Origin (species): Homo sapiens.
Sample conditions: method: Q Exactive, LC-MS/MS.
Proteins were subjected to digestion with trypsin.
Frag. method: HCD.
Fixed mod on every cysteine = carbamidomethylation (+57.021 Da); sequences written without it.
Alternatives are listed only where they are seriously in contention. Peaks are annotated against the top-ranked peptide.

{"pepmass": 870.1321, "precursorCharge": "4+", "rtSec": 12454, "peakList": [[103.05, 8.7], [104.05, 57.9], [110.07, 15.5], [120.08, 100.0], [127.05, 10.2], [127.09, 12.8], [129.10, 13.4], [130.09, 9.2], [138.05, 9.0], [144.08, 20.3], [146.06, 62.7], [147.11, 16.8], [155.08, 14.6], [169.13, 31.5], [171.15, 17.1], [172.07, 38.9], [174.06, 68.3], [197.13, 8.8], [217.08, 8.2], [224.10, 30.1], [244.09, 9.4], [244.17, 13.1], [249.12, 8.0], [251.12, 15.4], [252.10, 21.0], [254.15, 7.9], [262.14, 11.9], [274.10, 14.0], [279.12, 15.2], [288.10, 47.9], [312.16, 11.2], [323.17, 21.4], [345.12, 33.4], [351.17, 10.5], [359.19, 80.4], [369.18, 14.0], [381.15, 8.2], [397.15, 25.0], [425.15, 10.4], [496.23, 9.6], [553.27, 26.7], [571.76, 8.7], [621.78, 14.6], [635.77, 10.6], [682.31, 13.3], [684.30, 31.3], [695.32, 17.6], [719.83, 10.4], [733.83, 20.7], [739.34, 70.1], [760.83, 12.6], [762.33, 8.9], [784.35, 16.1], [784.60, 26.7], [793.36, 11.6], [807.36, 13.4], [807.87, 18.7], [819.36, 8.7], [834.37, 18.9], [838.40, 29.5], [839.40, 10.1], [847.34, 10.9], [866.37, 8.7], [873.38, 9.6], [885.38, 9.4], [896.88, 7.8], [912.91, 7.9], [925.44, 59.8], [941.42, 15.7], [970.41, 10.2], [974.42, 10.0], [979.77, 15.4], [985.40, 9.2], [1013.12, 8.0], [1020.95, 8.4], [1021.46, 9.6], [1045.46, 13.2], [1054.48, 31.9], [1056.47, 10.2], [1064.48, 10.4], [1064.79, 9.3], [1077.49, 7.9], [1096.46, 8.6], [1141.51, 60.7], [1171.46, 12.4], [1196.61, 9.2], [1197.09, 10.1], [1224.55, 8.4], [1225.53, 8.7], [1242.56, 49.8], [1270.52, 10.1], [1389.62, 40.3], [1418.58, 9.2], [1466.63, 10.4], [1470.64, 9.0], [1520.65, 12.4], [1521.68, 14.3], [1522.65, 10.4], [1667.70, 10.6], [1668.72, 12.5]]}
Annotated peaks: 147.11 y_1; 262.14 y_2; 359.19 y_3; 553.27 y_5; 682.31 y_6; 739.34 y_7; 838.40 y_8; 925.44 y_9; 1054.48 y_10; 1141.51 y_11; 1242.56 y_12; 621.78 y_12^2; 1389.62 y_13; 695.32 y_13^2; 760.83 y_14^2; 834.37 y_15^2; 941.42 y_26^3; 174.06 b_1; 288.10 b_2; 345.12 b_3; 129.10 y_1-H2O; 130.09 y_1-NH3; 1224.55 y_12-H2O; 1225.53 y_12-NH3; 425.15 b_4-NH3; 847.34 b_16-H2O^2; 896.88 b_17-H2O^2; 146.06 a_1; 127.09 internal GP-CO; 144.08 internal NG-CO; 155.08 internal GP; 169.13 internal PV-CO; 172.07 internal NG; 197.13 internal PV; 217.08 internal SE; 244.09 internal GEG; 249.12 internal FT; 251.12 internal FM-CO; 254.15 internal GPV; 274.10 internal SEG; 279.12 internal FM; 312.16 internal PVD; 369.18 internal GPVD; 381.15 internal GEGH; 104.05 M immonium; 110.07 H immonium; 120.08 F immonium
Candidate: [Acetyl]-MNGPVDGLCDHSLSEGVFMFTSESVGEGHPDK
Certainty: high, 99%
Formula: C147H221N39O53S3
Error: +1.0 ppm
Taxon: Homo sapiens
Neutral mass: 3476.499 Da
Stretches of unproven order: P4-D6, G7-V17, G28-H29